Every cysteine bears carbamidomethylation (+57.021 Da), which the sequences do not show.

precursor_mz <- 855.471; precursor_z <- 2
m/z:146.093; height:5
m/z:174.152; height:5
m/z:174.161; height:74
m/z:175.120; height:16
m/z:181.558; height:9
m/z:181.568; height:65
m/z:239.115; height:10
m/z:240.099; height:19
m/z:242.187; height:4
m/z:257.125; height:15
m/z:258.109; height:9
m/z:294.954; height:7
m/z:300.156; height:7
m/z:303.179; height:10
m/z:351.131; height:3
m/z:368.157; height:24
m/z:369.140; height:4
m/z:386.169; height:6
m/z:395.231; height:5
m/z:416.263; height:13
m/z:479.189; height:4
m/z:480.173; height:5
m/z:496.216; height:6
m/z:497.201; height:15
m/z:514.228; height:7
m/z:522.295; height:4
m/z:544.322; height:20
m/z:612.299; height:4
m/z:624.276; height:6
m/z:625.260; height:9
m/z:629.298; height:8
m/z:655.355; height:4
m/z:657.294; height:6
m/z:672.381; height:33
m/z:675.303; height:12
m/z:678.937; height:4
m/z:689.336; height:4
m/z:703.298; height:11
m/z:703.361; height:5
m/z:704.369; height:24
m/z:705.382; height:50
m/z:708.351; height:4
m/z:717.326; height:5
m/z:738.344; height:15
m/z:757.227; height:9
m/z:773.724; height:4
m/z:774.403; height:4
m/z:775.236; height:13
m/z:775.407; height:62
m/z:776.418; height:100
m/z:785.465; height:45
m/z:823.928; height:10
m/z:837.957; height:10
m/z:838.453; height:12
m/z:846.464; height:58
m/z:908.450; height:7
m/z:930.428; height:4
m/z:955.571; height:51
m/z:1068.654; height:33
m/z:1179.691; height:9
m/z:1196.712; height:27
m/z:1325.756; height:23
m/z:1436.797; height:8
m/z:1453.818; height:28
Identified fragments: 175.120 is y1 +R, 303.179 is y2 +Q, 416.263 is y3 +L, 544.322 is y4 +Q, 672.381 is y5 +Q, 785.465 is y6 +L, 955.571 is y7 +K(+42.01), 1068.654 is y8 +L, 1196.712 is y9 +Q, 1325.756 is y10 +E, 1453.818 is y11 +Q, 257.125 is b2 +QQ, 514.228 is b4 +QE, 655.355 is y5-17, 1179.691 is y9-17, 1436.797 is y11-17, 239.115 is b2-18, 240.099 is b2-17, 368.157 is b3-17, 496.216 is b4-18, 497.201 is b4-17, 624.276 is b5-18, 625.260 is b5-17, 738.344 is b6-17, 908.450 is b7-17, 846.464 is p-18^2, 258.109 is internal-QE, 386.169 is internal-QQE
Ranked matches:
1. QQQEQLK(+42.01)LQQLQR (99%)
Mods: acetylation on K7 | Chemical formula: C72H124N24O24 | Backbone bonds with an ion: 11 of 12 | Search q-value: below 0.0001 | Source protein: Epsin-2 (ENT2, Q05785) | Residues: 375-387 | Organism: Saccharomyces cerevisiae

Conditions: The sample was taken from Saccharomyces cerevisiae. The sample: material: cells; medium: medium lacking leucine and uracil. Proteins were subjected to digestion with trypsin. Data were collected with HCD fragmentation on Orbitrap Eclipse.